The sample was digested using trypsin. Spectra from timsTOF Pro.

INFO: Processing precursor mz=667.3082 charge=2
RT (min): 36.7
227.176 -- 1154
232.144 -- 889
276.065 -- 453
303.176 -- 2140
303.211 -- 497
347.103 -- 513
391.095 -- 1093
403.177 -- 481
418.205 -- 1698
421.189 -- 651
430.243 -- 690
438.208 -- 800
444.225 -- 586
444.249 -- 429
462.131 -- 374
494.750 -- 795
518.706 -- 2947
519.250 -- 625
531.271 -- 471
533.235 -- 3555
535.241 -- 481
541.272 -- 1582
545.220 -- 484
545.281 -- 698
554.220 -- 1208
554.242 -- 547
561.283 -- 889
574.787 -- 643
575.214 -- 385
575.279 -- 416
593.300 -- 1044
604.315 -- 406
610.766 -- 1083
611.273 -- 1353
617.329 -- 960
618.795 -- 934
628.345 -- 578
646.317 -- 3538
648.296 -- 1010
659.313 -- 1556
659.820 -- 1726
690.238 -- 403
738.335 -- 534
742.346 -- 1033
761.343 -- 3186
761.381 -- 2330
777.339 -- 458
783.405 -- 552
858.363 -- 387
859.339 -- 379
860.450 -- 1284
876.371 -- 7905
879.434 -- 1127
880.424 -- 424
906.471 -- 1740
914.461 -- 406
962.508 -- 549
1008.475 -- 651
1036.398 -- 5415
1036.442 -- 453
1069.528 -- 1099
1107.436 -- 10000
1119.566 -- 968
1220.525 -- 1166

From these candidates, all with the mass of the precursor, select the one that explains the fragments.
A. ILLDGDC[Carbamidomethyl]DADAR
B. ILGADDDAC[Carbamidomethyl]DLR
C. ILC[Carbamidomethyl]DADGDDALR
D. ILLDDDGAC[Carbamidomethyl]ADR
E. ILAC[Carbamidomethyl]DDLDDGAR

E

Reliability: secure
What each peak is: 1107.436 [y10+], 876.371 [y8+], 1036.398 [y9+], 533.235 [y5+], 646.317 [y6+], 761.343 [y7+], 518.706 [y9++], 303.176 [y3+], 418.205 [y4+], 611.273 [y11++ iso1], 554.220 [y10++], 1220.525 [y11+], 227.176 [b2+], 391.095 [int C[Carbamidomethyl]DD], 610.766 [y11++], 347.103 [int AC[Carbamidomethyl]D], 545.220 [y10-H2O++], 276.065 [int C[Carbamidomethyl]D], 858.363 [y8-H2O+], 859.339 [y8-NH3+], 462.131 [int AC[Carbamidomethyl]DD]